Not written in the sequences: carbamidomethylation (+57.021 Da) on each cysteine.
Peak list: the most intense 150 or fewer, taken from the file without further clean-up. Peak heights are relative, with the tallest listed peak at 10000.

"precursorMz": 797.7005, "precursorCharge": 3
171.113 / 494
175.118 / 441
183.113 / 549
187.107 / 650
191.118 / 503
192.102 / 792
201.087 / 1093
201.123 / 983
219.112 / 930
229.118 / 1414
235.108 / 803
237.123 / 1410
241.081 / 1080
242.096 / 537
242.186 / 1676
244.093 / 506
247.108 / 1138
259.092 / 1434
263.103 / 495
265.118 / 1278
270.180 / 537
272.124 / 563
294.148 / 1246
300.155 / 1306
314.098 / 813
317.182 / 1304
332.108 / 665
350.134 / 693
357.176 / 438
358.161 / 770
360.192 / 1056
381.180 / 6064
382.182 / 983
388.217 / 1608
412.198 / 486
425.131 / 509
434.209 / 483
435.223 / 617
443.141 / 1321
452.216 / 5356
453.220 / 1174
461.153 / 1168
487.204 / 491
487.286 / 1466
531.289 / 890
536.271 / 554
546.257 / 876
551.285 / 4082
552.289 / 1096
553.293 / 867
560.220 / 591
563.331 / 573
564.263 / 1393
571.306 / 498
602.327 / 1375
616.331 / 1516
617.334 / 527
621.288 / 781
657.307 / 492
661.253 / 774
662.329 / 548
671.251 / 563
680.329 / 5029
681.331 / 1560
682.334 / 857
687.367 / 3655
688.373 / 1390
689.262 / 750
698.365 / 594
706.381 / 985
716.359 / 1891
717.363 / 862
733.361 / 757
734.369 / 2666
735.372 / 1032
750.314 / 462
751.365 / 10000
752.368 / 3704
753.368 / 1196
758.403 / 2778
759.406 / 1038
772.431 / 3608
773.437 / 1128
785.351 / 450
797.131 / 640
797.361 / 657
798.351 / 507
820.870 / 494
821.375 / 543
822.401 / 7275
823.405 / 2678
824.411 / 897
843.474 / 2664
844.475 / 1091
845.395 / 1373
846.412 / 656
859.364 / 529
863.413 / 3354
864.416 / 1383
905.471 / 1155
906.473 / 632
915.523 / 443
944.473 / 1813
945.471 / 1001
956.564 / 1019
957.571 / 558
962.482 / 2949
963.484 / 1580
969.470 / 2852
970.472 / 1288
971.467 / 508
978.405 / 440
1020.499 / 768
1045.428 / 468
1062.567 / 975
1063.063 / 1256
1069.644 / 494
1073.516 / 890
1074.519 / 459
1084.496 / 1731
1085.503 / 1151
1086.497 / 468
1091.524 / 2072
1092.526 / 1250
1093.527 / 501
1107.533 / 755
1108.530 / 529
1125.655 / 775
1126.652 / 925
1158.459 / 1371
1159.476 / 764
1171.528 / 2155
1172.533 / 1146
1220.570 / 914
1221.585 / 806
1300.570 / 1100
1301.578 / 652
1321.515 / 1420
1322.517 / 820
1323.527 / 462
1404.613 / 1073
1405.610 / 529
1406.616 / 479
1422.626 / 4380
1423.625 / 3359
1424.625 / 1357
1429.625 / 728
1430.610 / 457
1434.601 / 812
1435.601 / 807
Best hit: YTLGEGIEVEESDFAAEVASM[+15.9949]K (prob. 0.99)
Modifications: oxidation on M21; Formula: C103H159N23O40S; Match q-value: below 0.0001; Order not fixed by the main ion series: Y1-T2, L3-G4, M21-K22
Annotation: y2 at 294.148; y3 at 381.180; y4 at 452.216; y5 at 551.285; y6 at 680.329; y7 at 751.365; y8 at 822.401; y9 at 969.470; y10 at 1084.496; y11 at 1171.528; y12 at 1300.570; y13 at 1429.625; b2 at 265.118; b4 at 435.223; b5 at 564.263; b6 at 621.288; b7 at 734.369; b8 at 863.413; b9 at 962.482; b10 at 1091.524; b11 at 1220.570; b13 at 1422.626; y3-CH4SO at 317.182; y4-CH4SO at 388.217; y4-H2O at 434.209; y5-CH4SO at 487.286; y6-CH4SO at 616.331; y7-CH4SO at 687.367; y7-H2O at 733.361; y8-CH4SO at 758.403; y9-CH4SO at 905.471; y10-CH4SO at 1020.499; y11-CH4SO at 1107.533; b2-H2O at 247.108; b3-H2O at 360.192; b5-H2O at 546.257; b7-H2O at 716.359; b8-H2O at 845.395; b9-H2O at 944.473; b10-H2O at 1073.516; b13-H2O at 1404.613; a2 at 237.123; a5 at 536.271; int LG at 171.113; int FA-CO at 191.118; int AE at 201.087; int EV-CO at 201.123; int FA at 219.112; int EV at 229.118; int DF-CO at 235.108; int EE-H2O at 241.081; int GEG at 244.093; int EE at 259.092; int DF at 263.103; int AAE at 272.124; int LGE at 300.155; int ESD-H2O at 314.098; int ESD at 332.108; int SDF at 350.134; int LGEG at 357.176; int EVE at 358.161; int EESD at 461.153; int EVEE at 487.204; y3 isotope at 382.182; y4 isotope at 453.220; y5 isotope at 552.289; y6-CH4SO isotope at 617.334; y6 isotope at 681.331; y6 2nd isotope at 682.334; y7-CH4SO isotope at 688.373; b7-H2O isotope at 717.363; b7 isotope at 735.372; y7 isotope at 752.368; y7 2nd isotope at 753.368; y8-CH4SO isotope at 759.406; y8 isotope at 823.405; y8 2nd isotope at 824.411; b8 isotope at 864.416; y9-CH4SO isotope at 906.473; b9-H2O isotope at 945.471; b9 isotope at 963.484; y9 isotope at 970.472; y9 2nd isotope at 971.467; b10-H2O isotope at 1074.519; y10 isotope at 1085.503; y10 2nd isotope at 1086.497; b10 isotope at 1092.526; b10 2nd isotope at 1093.527; y11-CH4SO isotope at 1108.530; y11 isotope at 1172.533; y12 isotope at 1301.578; b13-H2O isotope at 1405.610; b13-H2O 2nd isotope at 1406.616; b13 isotope at 1423.625; b13 2nd isotope at 1424.625

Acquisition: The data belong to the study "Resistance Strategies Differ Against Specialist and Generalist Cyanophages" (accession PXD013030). The sample: organism: Synechococcus; treatment: cyanophage infection. enzyme=trypsin. The instrument in this experiment was Q Exactive; ions were fragmented by HCD.